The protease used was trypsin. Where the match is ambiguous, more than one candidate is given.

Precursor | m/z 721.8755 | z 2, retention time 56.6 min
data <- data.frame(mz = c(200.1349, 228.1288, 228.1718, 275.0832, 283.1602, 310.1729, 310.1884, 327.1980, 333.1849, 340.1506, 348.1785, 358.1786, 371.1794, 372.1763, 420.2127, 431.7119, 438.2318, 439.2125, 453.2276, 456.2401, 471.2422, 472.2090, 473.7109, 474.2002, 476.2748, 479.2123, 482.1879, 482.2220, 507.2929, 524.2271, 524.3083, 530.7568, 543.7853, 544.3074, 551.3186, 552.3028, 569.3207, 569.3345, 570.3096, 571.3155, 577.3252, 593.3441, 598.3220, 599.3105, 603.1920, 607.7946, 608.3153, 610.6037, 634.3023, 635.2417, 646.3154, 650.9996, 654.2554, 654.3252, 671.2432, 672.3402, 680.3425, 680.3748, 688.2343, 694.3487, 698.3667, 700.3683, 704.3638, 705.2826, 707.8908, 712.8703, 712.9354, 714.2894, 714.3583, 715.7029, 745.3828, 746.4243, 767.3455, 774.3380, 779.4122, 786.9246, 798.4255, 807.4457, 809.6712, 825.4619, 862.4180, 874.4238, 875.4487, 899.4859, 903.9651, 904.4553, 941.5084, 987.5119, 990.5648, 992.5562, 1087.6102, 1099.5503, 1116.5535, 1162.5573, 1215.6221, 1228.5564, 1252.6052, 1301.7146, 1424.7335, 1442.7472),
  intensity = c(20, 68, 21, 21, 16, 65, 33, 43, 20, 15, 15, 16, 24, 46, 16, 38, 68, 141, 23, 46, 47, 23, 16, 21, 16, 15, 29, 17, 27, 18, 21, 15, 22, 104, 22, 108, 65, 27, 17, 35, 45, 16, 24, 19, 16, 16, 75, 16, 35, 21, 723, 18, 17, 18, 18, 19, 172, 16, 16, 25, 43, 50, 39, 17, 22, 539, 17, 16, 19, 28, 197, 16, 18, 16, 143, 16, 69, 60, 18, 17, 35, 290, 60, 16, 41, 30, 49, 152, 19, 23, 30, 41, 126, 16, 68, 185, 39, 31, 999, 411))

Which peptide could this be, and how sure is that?
QVVEIQ(deam)VPESWK
Probability: 0.99

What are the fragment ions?
333.1849 [y(2)], 646.3154 [y(5)], 745.3828 [y(6)], 874.4238 [y(7)], 987.5119 [y(8)], 1116.5535 [y(9)], 1215.6221 [y(10)], 608.3153 [y(10)^2+], 228.1288 [b(2)], 327.1980 [b(3)], 456.2401 [b(4)], 569.3345 [b(5)], 698.3667 [b(6)], 599.3105 [y(10)-18^2+], 310.1729 [b(3)-17], 438.2318 [b(4)-18], 439.2125 [b(4)-17], 551.3186 [b(5)-18], 552.3028 [b(5)-17], 779.4122 [b(7)-18], 200.1349 [a(2)], 712.8703 [p-18^2+], 1442.7472 [p], 372.1763 [int. EIQ(deam)], 471.2422 [int. VEIQ(deam)]